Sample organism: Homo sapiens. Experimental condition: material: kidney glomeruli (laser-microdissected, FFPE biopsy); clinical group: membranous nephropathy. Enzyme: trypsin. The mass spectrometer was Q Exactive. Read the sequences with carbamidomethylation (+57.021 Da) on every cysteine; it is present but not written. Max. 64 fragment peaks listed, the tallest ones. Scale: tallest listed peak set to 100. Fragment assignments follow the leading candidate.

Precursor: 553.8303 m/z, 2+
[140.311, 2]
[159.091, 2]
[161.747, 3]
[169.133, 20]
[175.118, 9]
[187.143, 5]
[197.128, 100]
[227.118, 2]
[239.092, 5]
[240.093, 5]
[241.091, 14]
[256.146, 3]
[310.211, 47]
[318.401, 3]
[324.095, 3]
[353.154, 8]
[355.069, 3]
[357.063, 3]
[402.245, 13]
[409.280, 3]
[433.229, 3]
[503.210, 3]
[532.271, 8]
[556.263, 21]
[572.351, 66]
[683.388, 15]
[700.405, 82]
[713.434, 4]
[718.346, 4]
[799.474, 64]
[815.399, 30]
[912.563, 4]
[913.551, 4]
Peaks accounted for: [(175.118, "y1"), (402.245, "y3"), (799.474, "y6"), (912.563, "y7")]
Peptide: GHIQRLNLR
Assignment confidence: 90%
Not ruled out: none
Theoretical neutral mass: 1105.6469 Da; Error: -0.7 ppm; Explained intensity: 16%; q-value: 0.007; Observed mass: 1105.646 Da; Order not fixed by the main ion series: G1-H2, Q4-L6, N7-L8